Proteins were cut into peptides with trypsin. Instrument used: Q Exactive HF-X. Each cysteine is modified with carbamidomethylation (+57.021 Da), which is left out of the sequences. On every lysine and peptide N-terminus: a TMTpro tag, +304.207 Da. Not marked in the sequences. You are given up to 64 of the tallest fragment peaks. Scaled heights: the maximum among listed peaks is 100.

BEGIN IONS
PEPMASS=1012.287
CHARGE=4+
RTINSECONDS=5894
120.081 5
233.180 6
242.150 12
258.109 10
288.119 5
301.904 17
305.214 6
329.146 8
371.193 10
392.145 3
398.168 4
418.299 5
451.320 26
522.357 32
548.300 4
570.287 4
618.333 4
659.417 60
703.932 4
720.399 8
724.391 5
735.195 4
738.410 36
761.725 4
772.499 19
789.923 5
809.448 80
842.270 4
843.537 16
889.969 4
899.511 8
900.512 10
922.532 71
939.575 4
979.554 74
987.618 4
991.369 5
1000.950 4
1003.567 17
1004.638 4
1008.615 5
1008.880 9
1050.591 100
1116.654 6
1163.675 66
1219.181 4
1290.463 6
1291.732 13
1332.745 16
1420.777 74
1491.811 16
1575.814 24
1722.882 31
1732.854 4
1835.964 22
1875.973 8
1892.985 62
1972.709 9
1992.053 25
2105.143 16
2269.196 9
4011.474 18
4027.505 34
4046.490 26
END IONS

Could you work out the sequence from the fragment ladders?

Precursor m/z = 1012.287, charge = 4+, neutral mass = 4045.119 Da.

The y series goes from the C-terminus, and its starting value is water plus a proton (19.018):
y1 451.320: +432.302 = K(+304.21)
y2 522.357: +71.037 = A
y3 659.417: +137.060 = H
y4 772.499: +113.082 = L/I
y5 843.537: +71.038 = A
y6 1003.567: +160.030 = C(+57.02)
y7 1116.654: +113.087 = L/I
y? 1575.814: +459.160 = an unresolved gap
y? 1722.882: +147.068 = F
y? 1835.964: +113.082 = L/I
y? 1892.985: +57.021 = G
y? 1992.053: +99.068 = V
y? 2105.143: +113.090 = L/I
MH+ minus the last y ion: 1940.98 = an unresolved gap

Reading from the N-terminal end, the b series starts at a proton (1.007):
b? 738.410: +737.403 = an unresolved gap
b? 809.448: +71.038 = A
b? 922.532: +113.084 = L/I
b? 979.554: +57.022 = G
b? 1050.591: +71.037 = A
b? 1163.675: +113.084 = L/I
b? 1291.732: +128.057 = Q
b? 1420.777: +129.045 = E
b? 1491.811: +71.034 = A

Across the two ladders, b 1491.811 to the complement of y 2105.143: 450.18 = an unresolved gap

From these steps alone: <gap 737.403>ALGALQEA<gap 450.18>LVGLF<gap 459.160>LCALHAK. L = Leu or Ile.

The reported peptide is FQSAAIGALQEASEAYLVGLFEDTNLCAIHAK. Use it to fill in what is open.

737.403 = [+304.2071]-FQSA (calculated 737.403)
450.18 = SEAY (calculated 450.175)
459.160 = EDTN (calculated 459.160)
Calculated mass 4045.112 Da; observed 4045.119 Da.

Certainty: 99%
Fragment annotation: 120.08 (F immonium) | 242.15 (internal LQ) | 258.11 (internal QE) | 288.12 (internal EAS) | 305.21 (cleaved tag) | 329.15 (internal QEA) | 371.19 (internal LQE) | 392.15 (internal FED) | 451.32 (y1) | 522.36 (y2) | 659.42 (y3) | 720.40 (b4-H2O) | 738.41 (b4) | 772.50 (y4) | 809.45 (b5) | 843.54 (y5) | 922.53 (b6) | 979.55 (b7) | 1003.57 (y6) | 1050.59 (b8) | 1116.65 (y7) | 1163.68 (b9) | 1291.73 (b10) | 1420.78 (b11) | 1491.81 (b12) | 1575.81 (y11) | 1722.88 (y12) | 1835.96 (y13) | 1875.97 (y14-NH3) | 1892.99 (y14) | 1992.05 (y15) | 2105.14 (y16)